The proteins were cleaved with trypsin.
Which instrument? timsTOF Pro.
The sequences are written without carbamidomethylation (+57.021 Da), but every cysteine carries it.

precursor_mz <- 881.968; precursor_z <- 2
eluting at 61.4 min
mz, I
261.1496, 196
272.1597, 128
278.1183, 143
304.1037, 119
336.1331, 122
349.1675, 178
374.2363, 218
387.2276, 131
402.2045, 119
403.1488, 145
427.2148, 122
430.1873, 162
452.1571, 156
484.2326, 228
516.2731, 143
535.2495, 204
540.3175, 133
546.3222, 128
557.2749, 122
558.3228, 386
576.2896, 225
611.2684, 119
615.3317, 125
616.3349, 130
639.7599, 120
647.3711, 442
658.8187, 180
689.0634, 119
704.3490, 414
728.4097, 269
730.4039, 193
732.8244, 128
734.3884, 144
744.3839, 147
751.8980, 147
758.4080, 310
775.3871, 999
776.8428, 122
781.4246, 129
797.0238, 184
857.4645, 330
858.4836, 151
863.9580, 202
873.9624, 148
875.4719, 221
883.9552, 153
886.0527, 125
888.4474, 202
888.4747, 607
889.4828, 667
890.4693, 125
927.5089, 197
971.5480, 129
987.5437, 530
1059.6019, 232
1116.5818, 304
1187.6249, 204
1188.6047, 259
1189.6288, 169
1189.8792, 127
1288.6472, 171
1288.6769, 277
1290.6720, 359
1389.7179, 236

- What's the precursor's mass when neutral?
  1761.921 Da; that is (m/z − 1.00728) times 2.

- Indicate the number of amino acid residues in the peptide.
  16 amino acid residues.

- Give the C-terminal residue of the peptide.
  Lysine, symbol K.

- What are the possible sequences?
  IFLTTAEVIAQQVSDK [confident]

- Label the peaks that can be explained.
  {"775.39": "y7", "889.48": "y8 isotope", "888.47": "y8", "987.54": "y9", "647.37": "b6", "704.35": "y6", "558.32": "b5-H2O", "857.46": "b8-H2O", "758.41": "b7-H2O", "1116.58": "y10", "1288.68": "y12", "1389.72": "y13", "1059.60": "b10", "576.29": "y5", "875.47": "b8", "374.24": "b3", "1187.62": "y11", "349.17": "y3", "430.19": "internal QVSD", "751.90": "y14++"}

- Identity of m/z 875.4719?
  m/z 875.4719 = b8; the first 8 residues (IFLTTAEV), charge 1+.